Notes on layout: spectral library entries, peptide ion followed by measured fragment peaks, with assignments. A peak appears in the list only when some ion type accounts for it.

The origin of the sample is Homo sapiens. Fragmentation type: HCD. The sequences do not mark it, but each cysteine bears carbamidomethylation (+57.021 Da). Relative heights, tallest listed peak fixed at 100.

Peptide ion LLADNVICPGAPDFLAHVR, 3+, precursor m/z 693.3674
<pre>
120.081 [10] F immonium
133.043 [23] C(cam) immonium
155.082 [20] PG internal
175.119 [12] y1
185.092 [6] PD-CO internal
186.123 [15] NV-CO internal
199.180 [64] a2
213.087 [11] PD internal
214.118 [10] NV internal
226.119 [18] PGA internal
227.175 [34] b2
230.076 [13] DN internal
274.122 [11] IC internal
274.188 [6] y2
301.115 [18] ADN internal
315.112 [13] CPG internal
327.201 [6] NVI internal
329.145 [16] DNV internal
360.155 [6] PDF internal
386.147 [13] CPGA internal
400.182 [19] ADNV internal
411.246 [10] y3
414.197 [5] LADN internal
477.761 [29] y8^2
482.284 [24] y4
510.257 [6] b5-NH3
527.279 [6] b5
590.318 [31] y11^2
595.371 [12] y5
609.326 [11] b6-NH3
626.351 [15] b6
661.822 [5] y12-NH3^2
670.332 [12] y12^2
739.432 [7] b7
742.436 [28] y6
857.456 [15] y7
899.466 [5] b8
937.487 [5] y8-NH3
954.515 [100] y8
1025.554 [9] y9
1082.575 [16] y10
1179.626 [75] y11
1339.656 [22] y12
</pre>
Estimated confidence: 99%

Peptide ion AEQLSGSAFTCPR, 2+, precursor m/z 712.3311
<pre>
101.071 [50] Q immonium
102.055 [8] E immonium
120.081 [17] F immonium
173.092 [23] a2
173.130 [7] LS-CO internal
175.119 [24] y1
201.087 [31] b2
201.123 [10] LS internal
214.155 [10] QL-CO internal
240.098 [4] EQ-H2O internal
242.151 [9] QL internal
255.146 [8] y2-NH3
258.108 [10] EQ internal
272.171 [13] y2
329.146 [51] b3
432.200 [5] y3
442.235 [3] b4
533.250 [15] y4
603.287 [5] y11-H2O^2
680.320 [20] y5
751.357 [20] y6
838.388 [13] y7
895.410 [47] y8
964.425 [9] y9-H2O
982.443 [100] y9
1095.531 [43] y10
1223.588 [4] y11
</pre>
Estimated confidence: 90%

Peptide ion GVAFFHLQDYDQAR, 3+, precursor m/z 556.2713
<pre>
120.081 [43] F immonium
129.102 [100] a2
136.076 [14] Y immonium
157.097 [33] b2
175.120 [18] y1
191.118 [7] AF-CO internal
200.139 [14] a3
219.113 [7] AF internal
228.135 [13] b3
251.102 [6] DY-CO internal
251.149 [9] HL internal
279.097 [6] DY internal
285.134 [17] FH internal
374.214 [20] y3
432.202 [8] FFH internal
489.245 [9] y4
503.237 [12] AFFH internal
573.270 [35] y9^2
646.805 [13] y10^2
652.305 [19] y5
755.857 [32] y12^2
767.330 [17] y6
878.367 [8] y7-NH3
895.390 [42] y7
1008.475 [51] y8
1145.531 [17] y9
</pre>
Estimated confidence: 99%

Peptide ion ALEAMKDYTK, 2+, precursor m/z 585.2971
<pre>
129.102 [37] y1-H2O
130.086 [17] y1-NH3
136.076 [19] Y immonium
147.113 [27] y1
157.133 [100] a2
173.092 [7] EA-CO internal
175.090 [7] AM-CO internal
185.128 [63] b2
201.087 [10] EA internal
203.084 [6] AM internal
215.139 [13] LE-CO internal
243.132 [9] LE internal
248.160 [10] y2
286.176 [13] a3
314.171 [17] b3
367.195 [8] b4-H2O
385.205 [9] b4
411.224 [21] y3
428.715 [8] y7^2
484.230 [23] y8-H2O^2
493.237 [14] y8^2
508.242 [8] y4-H2O
526.252 [23] y4
549.777 [9] y9^2
654.343 [22] y5
759.368 [8] b7
785.384 [27] y6
856.422 [37] y7
967.452 [20] y8-H2O
985.466 [36] y8
</pre>
Estimated confidence: 99%

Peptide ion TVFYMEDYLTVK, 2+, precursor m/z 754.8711
<pre>
120.081 [44] F immonium
129.103 [11] y1-H2O
130.086 [4] y1-NH3
136.076 [36] Y immonium
147.113 [8] y1
173.129 [100] a2
187.144 [5] LT-CO internal
197.128 [5] LT-H2O internal
201.123 [51] b2
215.139 [9] LT internal
246.181 [4] y2
283.144 [27] FY-CO internal
311.139 [11] FY internal
347.229 [12] y3
348.191 [16] b3
460.314 [5] y4
539.179 [5] YMED internal
623.376 [8] y5
738.400 [6] y6
867.444 [19] y7
998.485 [34] y8
1161.550 [22] y9
1308.621 [26] y10
</pre>
Estimated confidence: 99%